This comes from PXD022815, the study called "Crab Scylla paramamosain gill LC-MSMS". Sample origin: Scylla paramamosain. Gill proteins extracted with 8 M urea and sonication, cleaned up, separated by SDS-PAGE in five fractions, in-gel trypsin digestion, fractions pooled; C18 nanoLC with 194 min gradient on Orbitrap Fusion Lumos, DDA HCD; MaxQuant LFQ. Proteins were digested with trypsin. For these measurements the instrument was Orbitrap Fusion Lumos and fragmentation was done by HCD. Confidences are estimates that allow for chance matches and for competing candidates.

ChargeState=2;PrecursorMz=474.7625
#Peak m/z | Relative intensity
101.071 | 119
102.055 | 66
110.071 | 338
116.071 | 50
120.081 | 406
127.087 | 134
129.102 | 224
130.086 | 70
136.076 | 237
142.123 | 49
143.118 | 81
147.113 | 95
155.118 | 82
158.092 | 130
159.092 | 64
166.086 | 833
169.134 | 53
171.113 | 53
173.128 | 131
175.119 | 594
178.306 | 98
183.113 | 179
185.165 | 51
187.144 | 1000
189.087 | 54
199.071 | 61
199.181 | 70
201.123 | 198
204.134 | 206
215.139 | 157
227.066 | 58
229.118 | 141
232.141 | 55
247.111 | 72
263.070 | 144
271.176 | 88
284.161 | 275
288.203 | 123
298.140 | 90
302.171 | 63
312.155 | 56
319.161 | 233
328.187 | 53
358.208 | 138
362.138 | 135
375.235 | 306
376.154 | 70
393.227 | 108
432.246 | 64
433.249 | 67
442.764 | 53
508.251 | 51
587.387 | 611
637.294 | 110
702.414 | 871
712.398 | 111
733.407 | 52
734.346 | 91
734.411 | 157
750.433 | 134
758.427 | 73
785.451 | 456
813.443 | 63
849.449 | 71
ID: VM[Oxidation]DLVSLR, probability 99%
Chemical formula: C40H73N11O13S
Calculated monoisotopic mass: 947.5110 Da
Error: -0.6 ppm
Matched intensity: 36%
Bonds covered: 6 of 7
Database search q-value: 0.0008
Protein: Allantoate amidinohydrolase (O3P69_005673, A0AAW0U817)
Location: 216-223
Species: Scylla paramamosain
Order not shown by the fragments: L4-V5
Fragment ions:
158.092 → y1-NH3
175.119 → y1
183.113 → b2-CH4SO
247.111 → b2
271.176 → y2-NH3
288.203 → y2
298.140 → b3-CH4SO
328.187 → int DLV
358.208 → y3-NH3
362.138 → b3
375.235 → y3
376.154 → int M[Oxidation]DL
442.764 → precursor-CH4SO²⁺
587.387 → y5
702.414 → y6
785.451 → y7-CH4SO
849.449 → y7